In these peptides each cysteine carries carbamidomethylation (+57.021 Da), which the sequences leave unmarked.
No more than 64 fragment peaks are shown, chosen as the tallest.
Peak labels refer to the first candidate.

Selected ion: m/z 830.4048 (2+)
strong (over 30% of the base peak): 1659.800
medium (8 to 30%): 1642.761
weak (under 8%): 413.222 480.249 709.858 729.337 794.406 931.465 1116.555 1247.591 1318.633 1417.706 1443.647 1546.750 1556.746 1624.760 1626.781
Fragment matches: y4 (480.249), y7 +NTV (794.406), y8 +H (931.465), y10 +NA (1116.555), y11 +M (1247.591), y12 +A (1318.633), y13 +V (1417.706), b4 (413.222), b7 +MNA (729.337), precursor (1659.800)
Best match: NQVAMNAHNTVFDAK
Match confidence: high
Other possibilities: none in contention
Modified residues: none
Monoisotopic mass: 1658.7835 Da
Residues the ladder does not order: N1-Q2, N6-A7, N9-V11, F12-K15

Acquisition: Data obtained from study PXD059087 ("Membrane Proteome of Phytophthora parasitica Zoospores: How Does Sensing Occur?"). The sample was sourced from Phytophthora nicotianae. Experimental condition: material: zoospore flagella membrane fraction; time: zoospore stage; medium: V8 liquid medium, then 2% water agar for 7 days, zoospores released in water; extract: membrane-enriched (Mem-PER), SDS-PAGE gel band in-gel tryptic digest. Peptides were produced with trypsin as the protease. Measured on timsTOF Pro.